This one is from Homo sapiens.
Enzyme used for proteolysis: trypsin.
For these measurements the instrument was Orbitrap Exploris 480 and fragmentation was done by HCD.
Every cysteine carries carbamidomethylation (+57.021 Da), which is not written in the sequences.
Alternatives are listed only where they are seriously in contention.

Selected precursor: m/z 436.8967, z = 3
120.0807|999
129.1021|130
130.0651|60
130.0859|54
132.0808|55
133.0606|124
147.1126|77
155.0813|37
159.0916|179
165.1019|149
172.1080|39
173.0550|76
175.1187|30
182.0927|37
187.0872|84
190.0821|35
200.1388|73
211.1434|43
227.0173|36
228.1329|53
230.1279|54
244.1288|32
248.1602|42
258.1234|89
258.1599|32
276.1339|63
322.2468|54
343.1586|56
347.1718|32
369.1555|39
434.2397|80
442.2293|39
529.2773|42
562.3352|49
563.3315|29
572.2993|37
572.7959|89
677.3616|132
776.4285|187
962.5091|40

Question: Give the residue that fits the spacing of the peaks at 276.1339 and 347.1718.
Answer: It works out to 71.0379, which fits alanine (A) (residue mass 71.0371).

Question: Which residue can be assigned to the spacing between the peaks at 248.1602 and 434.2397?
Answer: Subtraction gives 186.0795, which matches the residue mass of tryptophan (W) (186.0793).

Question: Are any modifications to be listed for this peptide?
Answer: No, none.

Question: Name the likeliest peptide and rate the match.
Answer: FQAWVDKWTK, probability 99%

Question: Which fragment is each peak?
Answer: 120.0807 -> Imm-F; 129.1021 -> y(1)-H2O; 130.0859 -> y(1)-NH3; 147.1126 -> y(1); 159.0916 -> Imm-W; 244.1288 -> int DK; 248.1602 -> y(2); 258.1234 -> b(2)-H2O; 276.1339 -> b(2); 347.1718 -> b(3); 434.2397 -> y(3); 529.2773 -> int WVDK; 562.3352 -> y(4); 572.2993 -> y(9)-H2O 2+; 572.7959 -> y(9)-NH3 2+; 677.3616 -> y(5); 776.4285 -> y(6); 962.5091 -> y(7)

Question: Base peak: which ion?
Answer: Assignment for m/z 120.0807: Imm-F, i.e. the immonium ion of phenylalanine.

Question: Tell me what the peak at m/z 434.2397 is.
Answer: You are looking at y(3) at m/z 434.2397, which corresponds to the last 3 residues (WTK), charge 1+.

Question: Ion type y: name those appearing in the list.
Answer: y1, y2, y3, y4, y5, y6 and y7.

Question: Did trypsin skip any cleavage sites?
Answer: Cleavage was missed after K7, for a total of 1.